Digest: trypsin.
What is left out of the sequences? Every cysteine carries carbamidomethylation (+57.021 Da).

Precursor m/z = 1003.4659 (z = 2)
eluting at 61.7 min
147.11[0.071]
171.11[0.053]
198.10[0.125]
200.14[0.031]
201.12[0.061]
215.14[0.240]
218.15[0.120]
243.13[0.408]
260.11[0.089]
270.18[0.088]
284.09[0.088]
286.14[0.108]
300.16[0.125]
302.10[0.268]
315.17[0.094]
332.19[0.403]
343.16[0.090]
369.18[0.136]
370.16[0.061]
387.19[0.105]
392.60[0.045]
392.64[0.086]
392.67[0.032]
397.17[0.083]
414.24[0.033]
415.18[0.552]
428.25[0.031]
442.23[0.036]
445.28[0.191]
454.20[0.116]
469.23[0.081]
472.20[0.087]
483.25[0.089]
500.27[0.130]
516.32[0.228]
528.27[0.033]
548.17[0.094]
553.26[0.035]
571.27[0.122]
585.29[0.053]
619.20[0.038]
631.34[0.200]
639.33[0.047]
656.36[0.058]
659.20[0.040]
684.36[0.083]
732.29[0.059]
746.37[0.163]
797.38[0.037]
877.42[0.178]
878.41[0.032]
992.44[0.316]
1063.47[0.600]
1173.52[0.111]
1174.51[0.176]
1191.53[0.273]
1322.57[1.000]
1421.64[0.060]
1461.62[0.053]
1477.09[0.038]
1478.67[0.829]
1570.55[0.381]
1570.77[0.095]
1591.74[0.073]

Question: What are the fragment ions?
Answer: y1 147.11, y2 218.15, y3 332.19, y4 445.28, y5 516.32, y6 631.34, y7 746.37, y8 877.42, y9 992.44, y10 1063.47, y11 1191.53, y12 1322.57, y13 1421.64, y14 1478.67, y15 1591.74, b2 243.13, b3 300.16, b4 415.18, b5 528.27, b6 585.29, b7 684.36, y2-H2O 200.14, y2-NH3 201.12, y3-NH3 315.17, y4-NH3 428.25, y11-H2O 1173.52, y11-NH3 1174.51, b4-H2O 397.17, a2 215.14, a4 387.19, a5 500.27, a7 656.36, internal-IG 171.11, internal-MQ 260.11, internal-IGV 270.18, internal-EGD-H2O 284.09, internal-GDI 286.14, internal-EGD 302.10, internal-GDIG 343.16

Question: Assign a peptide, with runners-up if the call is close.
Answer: LEGDIGVMQADMDDAINAK
Posterior probability: 99%

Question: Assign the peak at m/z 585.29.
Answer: Identity of m/z 585.29: b6 - the first 6 residues (LEGDIG), charge 1+.